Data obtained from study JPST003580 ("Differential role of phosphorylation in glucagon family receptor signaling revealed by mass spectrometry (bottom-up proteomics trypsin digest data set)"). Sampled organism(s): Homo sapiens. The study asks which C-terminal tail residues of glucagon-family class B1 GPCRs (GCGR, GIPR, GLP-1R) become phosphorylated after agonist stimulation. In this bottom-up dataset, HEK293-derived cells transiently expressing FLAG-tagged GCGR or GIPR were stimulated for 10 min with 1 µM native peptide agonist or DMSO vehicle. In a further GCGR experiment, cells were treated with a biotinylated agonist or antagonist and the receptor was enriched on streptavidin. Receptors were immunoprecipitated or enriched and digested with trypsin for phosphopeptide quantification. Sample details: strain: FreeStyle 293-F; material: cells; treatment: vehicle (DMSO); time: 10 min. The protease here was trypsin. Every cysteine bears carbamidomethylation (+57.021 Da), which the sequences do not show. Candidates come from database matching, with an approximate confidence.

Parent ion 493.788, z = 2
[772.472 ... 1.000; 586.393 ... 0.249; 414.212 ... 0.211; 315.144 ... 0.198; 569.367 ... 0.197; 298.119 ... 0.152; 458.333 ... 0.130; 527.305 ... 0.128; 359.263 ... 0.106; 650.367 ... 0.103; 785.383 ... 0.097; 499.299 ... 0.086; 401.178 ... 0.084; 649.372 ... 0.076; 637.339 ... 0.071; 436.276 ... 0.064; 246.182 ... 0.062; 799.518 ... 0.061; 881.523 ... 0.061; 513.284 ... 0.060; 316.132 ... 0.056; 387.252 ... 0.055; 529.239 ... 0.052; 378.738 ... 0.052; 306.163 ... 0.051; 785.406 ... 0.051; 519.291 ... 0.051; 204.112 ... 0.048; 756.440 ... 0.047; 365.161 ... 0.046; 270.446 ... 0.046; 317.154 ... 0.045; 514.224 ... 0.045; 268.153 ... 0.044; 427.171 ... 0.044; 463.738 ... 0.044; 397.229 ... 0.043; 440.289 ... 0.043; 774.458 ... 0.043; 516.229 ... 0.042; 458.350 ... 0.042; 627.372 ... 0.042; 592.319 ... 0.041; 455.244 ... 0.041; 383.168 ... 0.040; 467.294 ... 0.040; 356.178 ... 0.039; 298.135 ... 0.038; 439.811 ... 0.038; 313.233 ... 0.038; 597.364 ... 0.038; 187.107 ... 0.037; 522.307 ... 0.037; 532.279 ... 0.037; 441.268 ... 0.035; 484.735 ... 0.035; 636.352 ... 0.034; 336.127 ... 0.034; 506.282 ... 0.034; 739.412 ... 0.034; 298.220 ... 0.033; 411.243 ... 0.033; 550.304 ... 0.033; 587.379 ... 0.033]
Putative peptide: DVWQVIVK
ID confidence: confident
Modifications: none | Calculated monoisotopic mass: 985.5597 Da | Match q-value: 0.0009
Peak annotations: [(187.107, "a2"), (246.182, "y2"), (315.144, "WQ internal"), (359.263, "y3"), (383.168, "b3-H2O"), (401.178, "b3"), (414.212, "VWQ internal"), (436.276, "y7(2+)"), (440.289, "QVIV internal"), (458.333, "y4"), (513.284, "VWQV internal"), (529.239, "b4"), (569.367, "y5-NH3"), (586.393, "y5"), (772.472, "y6")]